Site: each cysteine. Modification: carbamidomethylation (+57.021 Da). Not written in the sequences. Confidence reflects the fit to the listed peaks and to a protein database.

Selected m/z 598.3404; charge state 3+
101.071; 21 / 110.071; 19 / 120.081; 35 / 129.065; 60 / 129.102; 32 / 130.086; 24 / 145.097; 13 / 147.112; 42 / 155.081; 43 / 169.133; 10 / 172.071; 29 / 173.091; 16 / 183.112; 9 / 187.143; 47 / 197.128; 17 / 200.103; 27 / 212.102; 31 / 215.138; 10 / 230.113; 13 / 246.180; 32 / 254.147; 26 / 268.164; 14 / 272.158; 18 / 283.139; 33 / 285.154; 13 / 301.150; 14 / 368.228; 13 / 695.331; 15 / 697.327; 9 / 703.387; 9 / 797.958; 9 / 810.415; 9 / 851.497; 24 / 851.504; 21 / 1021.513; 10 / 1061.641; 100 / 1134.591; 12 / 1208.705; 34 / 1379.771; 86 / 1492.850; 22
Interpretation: AGATLGNFPIHQQVIVK
Estimated confidence: 0.99
Monoisotopic mass: 1791.9996 Da | Mass error: -0.1 ppm | Backbone bonds with an ion: 9 of 16 | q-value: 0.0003 | Residues whose order the peaks leave open: A1-G2, G6-N7, P9-I10, H11-I15
Assigned peaks: 101.071 [a2], 110.071 [H immonium], 120.081 [F immonium], 129.065 [b2], 129.102 [y1-18], 130.086 [y1-17], 145.097 [internal-AT-28], 147.112 [y1], 155.081 [internal-AT-18], 172.071 [internal-GN], 173.091 [internal-AT], 187.143 [internal-TL-28], 197.128 [internal-TL-18], 200.103 [b3], 212.102 [internal-GAT-18], 215.138 [internal-TL], 230.113 [internal-GAT], 246.180 [y2], 254.147 [internal-TLG-18], 272.158 [internal-TLG], 283.139 [b4-18], 285.154 [internal-LGN], 301.150 [b4], 703.387 [internal-PIHQQV], 851.504 [y7], 1061.641 [y9], 1208.705 [y10], 1379.771 [y12], 1492.850 [y13]

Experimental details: The digesting enzyme was trypsin. The data come from Q Exactive. Charge deconvolution was applied to those fragments whose charge was readable.